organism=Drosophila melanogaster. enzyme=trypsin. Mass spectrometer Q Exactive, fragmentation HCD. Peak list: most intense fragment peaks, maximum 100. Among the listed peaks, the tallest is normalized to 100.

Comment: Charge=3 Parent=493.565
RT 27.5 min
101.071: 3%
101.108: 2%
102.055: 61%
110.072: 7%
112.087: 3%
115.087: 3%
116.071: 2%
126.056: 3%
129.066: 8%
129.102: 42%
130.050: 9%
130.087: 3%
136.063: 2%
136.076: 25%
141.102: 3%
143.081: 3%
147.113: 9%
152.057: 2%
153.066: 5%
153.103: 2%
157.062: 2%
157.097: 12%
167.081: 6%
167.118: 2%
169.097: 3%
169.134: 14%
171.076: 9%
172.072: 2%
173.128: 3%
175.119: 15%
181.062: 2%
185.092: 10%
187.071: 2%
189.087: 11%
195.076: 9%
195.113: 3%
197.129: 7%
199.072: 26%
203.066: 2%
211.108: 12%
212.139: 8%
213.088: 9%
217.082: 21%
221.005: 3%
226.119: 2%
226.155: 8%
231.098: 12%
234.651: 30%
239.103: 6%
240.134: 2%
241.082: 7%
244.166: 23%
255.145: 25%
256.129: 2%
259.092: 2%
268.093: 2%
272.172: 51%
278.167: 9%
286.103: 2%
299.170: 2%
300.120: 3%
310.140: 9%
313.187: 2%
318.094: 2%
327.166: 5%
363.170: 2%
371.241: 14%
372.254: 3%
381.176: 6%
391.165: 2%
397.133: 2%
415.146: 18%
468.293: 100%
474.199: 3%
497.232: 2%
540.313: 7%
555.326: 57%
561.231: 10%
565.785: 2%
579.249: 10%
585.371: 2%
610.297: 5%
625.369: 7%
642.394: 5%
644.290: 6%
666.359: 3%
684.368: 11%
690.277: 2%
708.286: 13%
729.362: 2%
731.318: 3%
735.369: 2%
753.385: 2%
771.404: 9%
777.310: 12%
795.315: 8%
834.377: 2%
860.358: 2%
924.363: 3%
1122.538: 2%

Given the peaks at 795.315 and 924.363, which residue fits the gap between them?
Between the peaks lies a gap of 129.048, matching glutamate (E), for which the residue mass is 129.043.

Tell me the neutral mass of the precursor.
With 1.00728 as the proton mass, (m/z − 1.00728) × 3 = 1477.673 Da.

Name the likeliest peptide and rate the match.
KM(ox)DTSESESPVPR
Estimated confidence: very high
Alternatives: none in contention

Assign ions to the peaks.
468.293 [y4]; 102.055 [immonium E]; 555.326 [y5]; 272.172 [y2]; 234.651 [y4++]; 199.072 [internal DT-H2O]; 255.145 [y2-NH3]; 217.082 [internal DT]; 175.119 [y1]; 169.134 [internal PV-CO]; 371.241 [y3]; 708.286 [b6]; 777.310 [b7-H2O]; 157.097 [internal SP-CO]; 189.087 [internal TS]; 684.368 [y6]; 579.249 [b5]; 185.092 [internal SP]; 561.231 [b5-H2O]; 171.076 [internal TS-H2O]; 771.404 [y7]; 278.167 [y5++]; 795.315 [b7]; 212.139 [b2-CH4SO]; 197.129 [internal PV]; 167.081 [internal SP-H2O]; 644.290 [b6-CH4SO]; 327.166 [b3-CH4SO]; 924.363 [b8]; 666.359 [y6-H2O]; 731.318 [b7-CH4SO]; 112.087 [immonium R-NH3]; 474.199 [b4-H2O]; 101.108 [a1]; 753.385 [y7-H2O]; 690.277 [b6-H2O]; 363.170 [a3]; 391.165 [b3]

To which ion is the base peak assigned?
Peak m/z 468.293 -> y4: the last 4 residues (PVPR), charge 1+.